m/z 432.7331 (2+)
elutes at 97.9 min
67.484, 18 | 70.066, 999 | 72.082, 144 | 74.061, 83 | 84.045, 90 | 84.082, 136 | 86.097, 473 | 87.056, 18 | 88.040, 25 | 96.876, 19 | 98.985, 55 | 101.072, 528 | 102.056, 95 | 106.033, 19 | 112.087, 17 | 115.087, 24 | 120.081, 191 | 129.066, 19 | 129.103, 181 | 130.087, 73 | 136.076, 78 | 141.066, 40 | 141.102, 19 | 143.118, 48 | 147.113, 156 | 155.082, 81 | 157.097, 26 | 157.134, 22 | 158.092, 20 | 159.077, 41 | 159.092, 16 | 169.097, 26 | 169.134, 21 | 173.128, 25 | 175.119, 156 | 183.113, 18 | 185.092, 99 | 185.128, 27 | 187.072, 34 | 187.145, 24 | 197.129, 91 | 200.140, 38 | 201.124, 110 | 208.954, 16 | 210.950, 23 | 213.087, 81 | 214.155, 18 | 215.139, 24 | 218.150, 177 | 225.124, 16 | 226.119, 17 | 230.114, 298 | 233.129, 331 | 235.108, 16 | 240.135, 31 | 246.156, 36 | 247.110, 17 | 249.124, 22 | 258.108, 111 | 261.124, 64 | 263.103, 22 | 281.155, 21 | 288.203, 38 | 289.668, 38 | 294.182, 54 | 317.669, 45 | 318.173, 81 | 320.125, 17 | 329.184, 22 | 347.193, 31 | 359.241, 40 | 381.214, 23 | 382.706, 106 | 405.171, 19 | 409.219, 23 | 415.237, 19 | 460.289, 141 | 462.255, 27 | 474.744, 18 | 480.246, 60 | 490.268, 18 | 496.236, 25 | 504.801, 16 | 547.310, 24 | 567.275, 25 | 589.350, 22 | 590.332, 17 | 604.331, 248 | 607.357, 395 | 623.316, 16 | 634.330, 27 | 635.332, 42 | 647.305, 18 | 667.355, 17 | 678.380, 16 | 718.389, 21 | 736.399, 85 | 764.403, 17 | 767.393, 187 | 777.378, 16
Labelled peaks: 175.119 is y1, 246.156 is y2, 359.241 is y3, 460.289 is y4, 607.357 is y5, 736.399 is y6, 129.066 is b1, 258.108 is b2, 158.092 is y1-NH3, 589.350 is y5-H2O, 590.332 is y5-NH3, 718.389 is y6-H2O, 101.072 is a1, 230.114 is a2, 74.061 is Imm-T, 84.045 is Imm-E-H2O, 86.097 is Imm-L/I, 102.056 is Imm-E, 112.087 is Imm-R-NH3, 120.081 is Imm-F
Peptide candidates:
1. [Carbamidomethyl]-AEFTLAR, probable
PTMs: carbamidomethylation on the N-terminus | Monoisotopic mass: 863.4501 Da | Intensity explained: 36% | Bond coverage: 6 of 6 | Order not fixed by the main ion series: none

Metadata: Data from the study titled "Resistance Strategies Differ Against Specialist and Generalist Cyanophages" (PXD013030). The protease used was trypsin. MS/MS on Q Exactive, fragmentation by HCD.